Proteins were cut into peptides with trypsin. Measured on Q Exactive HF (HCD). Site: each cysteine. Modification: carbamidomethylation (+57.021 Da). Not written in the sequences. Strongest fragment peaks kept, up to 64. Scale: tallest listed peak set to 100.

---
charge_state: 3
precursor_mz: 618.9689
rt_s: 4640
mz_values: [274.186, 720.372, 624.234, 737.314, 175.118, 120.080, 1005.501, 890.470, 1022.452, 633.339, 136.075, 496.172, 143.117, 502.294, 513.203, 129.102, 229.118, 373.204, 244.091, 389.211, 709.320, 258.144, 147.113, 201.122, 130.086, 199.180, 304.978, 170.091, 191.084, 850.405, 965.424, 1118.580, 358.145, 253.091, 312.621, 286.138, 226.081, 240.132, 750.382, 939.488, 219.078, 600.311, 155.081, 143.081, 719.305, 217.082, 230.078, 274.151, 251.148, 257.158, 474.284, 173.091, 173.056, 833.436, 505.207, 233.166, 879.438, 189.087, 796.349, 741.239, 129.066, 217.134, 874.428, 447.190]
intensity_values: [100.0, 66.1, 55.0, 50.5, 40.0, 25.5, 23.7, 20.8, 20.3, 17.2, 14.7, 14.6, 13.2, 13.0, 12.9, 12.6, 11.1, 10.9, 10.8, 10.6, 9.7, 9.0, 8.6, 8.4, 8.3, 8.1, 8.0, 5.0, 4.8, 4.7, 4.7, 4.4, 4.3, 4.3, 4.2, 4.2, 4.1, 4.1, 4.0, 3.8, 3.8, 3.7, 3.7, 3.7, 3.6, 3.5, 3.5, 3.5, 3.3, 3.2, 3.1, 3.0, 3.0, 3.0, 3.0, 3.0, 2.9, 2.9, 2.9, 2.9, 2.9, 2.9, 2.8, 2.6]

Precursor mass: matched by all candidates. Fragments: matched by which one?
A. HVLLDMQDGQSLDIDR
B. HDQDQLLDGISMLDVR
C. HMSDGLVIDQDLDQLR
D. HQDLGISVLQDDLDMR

B; HDQDQLLDGISMLDVR. Counting the matched b and y ions gives 1 for A, 17 for B, 2 for C and 1 for D.

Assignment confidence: 99%
Identified fragments: 173.056 [DG internal], 175.118 [y1], 191.084 [SM-CO internal], 201.122 [IS internal], 219.078 [SM internal], 229.118 [LD internal], 240.132 [GIS-H2O internal], 244.091 [DQ internal], 253.091 [b2], 257.158 [y2-NH3], 258.144 [GIS internal], 274.186 [y2], 286.138 [LDG internal], 312.621 [b5^2+], 389.211 [y3], 447.190 [SMLD internal], 496.172 [b4], 502.294 [y4], 624.234 [b5], 633.339 [y5], 709.320 [a6], 719.305 [b6-H2O], 720.372 [y6], 737.314 [b6], 833.436 [y7], 850.405 [b7], 890.470 [y8], 965.424 [b8], 1005.501 [y9], 1022.452 [b9], 1118.580 [y10]